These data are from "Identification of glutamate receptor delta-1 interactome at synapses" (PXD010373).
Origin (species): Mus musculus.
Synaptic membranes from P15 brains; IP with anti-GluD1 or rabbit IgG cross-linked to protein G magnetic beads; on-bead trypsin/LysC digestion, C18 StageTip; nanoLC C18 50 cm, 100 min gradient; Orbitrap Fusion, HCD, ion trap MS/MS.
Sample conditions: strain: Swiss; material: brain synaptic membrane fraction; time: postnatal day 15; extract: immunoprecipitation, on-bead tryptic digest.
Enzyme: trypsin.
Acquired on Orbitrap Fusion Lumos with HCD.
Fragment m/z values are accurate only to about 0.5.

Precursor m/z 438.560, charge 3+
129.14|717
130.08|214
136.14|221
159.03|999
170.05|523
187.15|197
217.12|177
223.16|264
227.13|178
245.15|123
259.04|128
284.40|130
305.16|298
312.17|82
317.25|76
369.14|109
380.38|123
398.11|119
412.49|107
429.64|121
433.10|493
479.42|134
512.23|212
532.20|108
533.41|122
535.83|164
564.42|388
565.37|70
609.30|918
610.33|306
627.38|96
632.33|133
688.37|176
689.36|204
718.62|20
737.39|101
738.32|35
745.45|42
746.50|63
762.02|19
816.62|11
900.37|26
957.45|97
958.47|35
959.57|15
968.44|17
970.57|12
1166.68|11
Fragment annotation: 512.23: y4 | 609.30: y5 +P | 305.16: y5++ | 737.39: y6 +K | 369.14: y6++ | 900.37: y7 +Y | 957.45: y8 +G | 479.42: y8++ | 535.83: y9++ +L | 564.42: y10++ +G | 245.15: y2-NH3 | 688.37: b6-NH3 | 136.14: Imm-Y | 159.03: Imm-W | 610.33: y5 isotope | 738.32: y6 isotope | 958.47: y8 isotope
Suggested sequence: WGLGYKPSYSR
Match confidence: firm
Monoisotopic mass: 1312.6564 Da
Backbone bonds with an ion: 7 of 10
Protein: Bridge-like lipid transfer protein family member 1 (Bltp1, A2AAE1)
Protein's organism: Mus musculus